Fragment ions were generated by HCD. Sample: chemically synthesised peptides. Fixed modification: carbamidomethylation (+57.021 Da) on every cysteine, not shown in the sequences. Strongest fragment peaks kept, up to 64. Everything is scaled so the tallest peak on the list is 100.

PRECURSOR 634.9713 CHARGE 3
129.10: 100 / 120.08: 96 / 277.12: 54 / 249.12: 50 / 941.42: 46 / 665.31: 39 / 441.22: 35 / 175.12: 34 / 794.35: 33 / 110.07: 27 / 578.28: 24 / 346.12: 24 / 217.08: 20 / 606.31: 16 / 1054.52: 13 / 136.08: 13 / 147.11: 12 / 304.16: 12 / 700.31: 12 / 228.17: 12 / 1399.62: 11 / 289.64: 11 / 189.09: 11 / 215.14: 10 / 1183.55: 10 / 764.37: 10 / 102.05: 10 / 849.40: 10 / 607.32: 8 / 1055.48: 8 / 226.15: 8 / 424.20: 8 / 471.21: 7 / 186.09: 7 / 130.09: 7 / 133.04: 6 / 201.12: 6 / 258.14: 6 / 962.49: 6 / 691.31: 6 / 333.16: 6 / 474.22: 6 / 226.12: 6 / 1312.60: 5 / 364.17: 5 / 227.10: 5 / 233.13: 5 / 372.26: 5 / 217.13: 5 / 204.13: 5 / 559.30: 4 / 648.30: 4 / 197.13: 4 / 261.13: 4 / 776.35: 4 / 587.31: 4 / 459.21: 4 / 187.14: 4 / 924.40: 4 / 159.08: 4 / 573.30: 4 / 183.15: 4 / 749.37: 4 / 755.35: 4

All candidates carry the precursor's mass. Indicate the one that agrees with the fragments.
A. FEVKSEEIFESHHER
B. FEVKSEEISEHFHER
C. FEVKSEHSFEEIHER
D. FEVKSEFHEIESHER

Result: A, FEVKSEEIFESHHER.

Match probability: 99%
Peaks accounted for: 120.08 [Imm-F], 277.12 [b2], 249.12 [a2], 941.42 [y7], 665.31 [y5], 441.22 [y3], 175.12 [y1], 794.35 [y6], 110.07 [Imm-H], 578.28 [y4], 346.12 [int(SEE)], 217.08 [int(SE)], 1054.52 [y8], 304.16 [y2], 700.31 [y11++], 228.17 [int(VK)], 1399.62 [y11], 289.64 [y4++], 189.09 [int(SE-CO)], 1183.55 [y9], 764.37 [y12++], 102.05 [Imm-E], 849.40 [b7], 424.20 [y3-NH3], 471.21 [y7++], 962.49 [b8], 691.31 [y11-H2O++], 333.16 [y5++], 474.22 [int(KSEE)], 1312.60 [y10], 776.35 [y6-H2O], 459.21 [int(SEEI)], 924.40 [y7-NH3], 573.30 [b5-H2O], 755.35 [y12-H2O++]